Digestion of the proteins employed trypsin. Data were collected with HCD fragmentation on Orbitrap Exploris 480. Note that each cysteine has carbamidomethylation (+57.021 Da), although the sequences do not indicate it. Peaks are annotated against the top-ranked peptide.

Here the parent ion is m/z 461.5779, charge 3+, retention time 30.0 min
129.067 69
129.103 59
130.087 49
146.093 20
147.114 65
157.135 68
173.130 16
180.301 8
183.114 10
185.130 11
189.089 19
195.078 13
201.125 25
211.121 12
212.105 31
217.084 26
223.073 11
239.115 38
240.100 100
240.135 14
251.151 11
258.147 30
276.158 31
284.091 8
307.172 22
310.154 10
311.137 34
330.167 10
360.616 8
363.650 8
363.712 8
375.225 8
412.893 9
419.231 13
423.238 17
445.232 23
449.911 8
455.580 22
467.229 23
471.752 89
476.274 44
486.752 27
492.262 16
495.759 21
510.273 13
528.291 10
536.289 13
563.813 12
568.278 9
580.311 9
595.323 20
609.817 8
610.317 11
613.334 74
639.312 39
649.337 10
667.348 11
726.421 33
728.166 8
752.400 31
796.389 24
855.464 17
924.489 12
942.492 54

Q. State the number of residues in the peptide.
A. It has 12 residues.

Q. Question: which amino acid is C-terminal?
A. K = lysine.

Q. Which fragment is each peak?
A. {"y1+": 147.11, "y2+": 276.16, "y3+": 375.23, "y4+": 476.27, "y5+": 613.33, "y5++": 307.17, "y6+": 726.42, "y6++": 363.71, "y7+": 855.46, "y8+": 942.49, "y8++": 471.75, "y9++": 528.29, "y10++": 563.81, "y1-H2O+": 129.10, "y1-NH3+": 130.09, "y2-H2O+": 258.15, "y5-H2O+": 595.32, "y7-H2O++": 419.23, "y8-H2O+": 924.49, "b2-H2O+": 239.12, "b2-NH3+": 240.10, "b3-H2O+": 310.15, "b3-NH3+": 311.14, "b4-H2O+": 423.24, "b5-H2O+": 510.27, "b6-H2O+": 639.31, "b7-H2O+": 752.40, "b8-H2O++": 445.23, "b9-H2O++": 495.76, "b11-H2O++": 609.82, "parent-H2O+++": 455.58, "int(AL-CO)": 157.14, "int(LS-CO)": 173.13, "int(LS-H2O)": 183.11, "int(AL)": 185.13, "int(SE-CO)": 189.09, "int(LS)": 201.13, "int(SE)": 217.08, "int(LH)": 251.15, "int(LSE)": 330.17, "int(SELH)": 467.23, "b11-H2O++ 13C": 610.32}

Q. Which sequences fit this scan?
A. QQALSELHTVEK
Confidence in the match: good